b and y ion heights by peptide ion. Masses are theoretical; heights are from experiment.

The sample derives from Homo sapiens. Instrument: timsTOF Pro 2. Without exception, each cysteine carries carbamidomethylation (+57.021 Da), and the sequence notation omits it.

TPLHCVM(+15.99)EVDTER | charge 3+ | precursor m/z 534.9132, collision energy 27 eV
305.144	16	b5^2
354.679	23	b6^2
405.209	36	y3
428.196	34	b7^2
448.195	34	y7^2
449.251	22	b4
492.717	19	b8^2
520.236	100	y4
609.281	40	b5
619.305	29	y5
646.274	29	y10^2
650.289	33	b11^2
702.816	44	y11^2
708.350	33	b6
748.347	44	y6
751.342	38	y12^2
855.385	14	b7
895.383	31	y7

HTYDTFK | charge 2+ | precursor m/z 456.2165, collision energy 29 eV
239.114	82	b2
294.181	69	y2
395.229	100	y3
402.177	74	b3
510.256	72	y4
517.204	82	b4
618.252	51	b5
673.319	73	y5
765.320	13	b6
774.367	55	y6

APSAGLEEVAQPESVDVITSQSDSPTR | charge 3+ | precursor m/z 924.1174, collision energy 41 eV
460.251	100	y4
497.272	31	b6
626.314	40	b7
746.368	17	y14^2
790.369	82	y7
810.889	77	y15^2
877.401	60	y8
923.445	91	y17^2
925.463	89	b10
978.449	22	y9
1073.019	71	y20^2